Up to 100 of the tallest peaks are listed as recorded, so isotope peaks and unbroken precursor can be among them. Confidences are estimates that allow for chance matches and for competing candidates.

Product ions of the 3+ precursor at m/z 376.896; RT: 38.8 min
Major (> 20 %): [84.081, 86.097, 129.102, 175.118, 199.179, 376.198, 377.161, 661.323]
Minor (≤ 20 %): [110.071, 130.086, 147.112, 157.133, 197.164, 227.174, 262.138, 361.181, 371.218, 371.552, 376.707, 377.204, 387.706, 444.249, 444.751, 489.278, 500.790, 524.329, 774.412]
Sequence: KIIIGDKGER - 99%
PTMs: none | Chemical formula: C49H89N15O15 | Calculated mass: 1127.6663 Da | Matched intensity: 56% | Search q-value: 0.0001 | Precursor neutral mass: 1127.666 Da | Residues whose order the peaks leave open: G5-D6, G8-E9
Peaks accounted for: 84.081 [immonium K-NH3]; 86.097 [immonium L/I]; 175.118 [y1]; 199.179 [internal II-CO]; 227.174 [internal II]; 361.181 [y3]; 371.218 [p-NH3+++]; 371.552 [p-NH3+++ M+1]; 387.706 [y7++]; 444.249 [y8++]; 444.751 [y8++ M+1]; 489.278 [y4]; 500.790 [y9++]; 661.323 [y6]; 774.412 [y7]

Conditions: The biological material was derived from Pseudomonas putida KT2440. Conditions of this sample: strain: PaW85 (KT2440 isogenic); material: whole cells; genotype: wild type; medium: M9 glucose + casamino acids; time: mid-log phase. Peptides were produced with trypsin as the protease. Spectrometer: LTQ Orbitrap XL.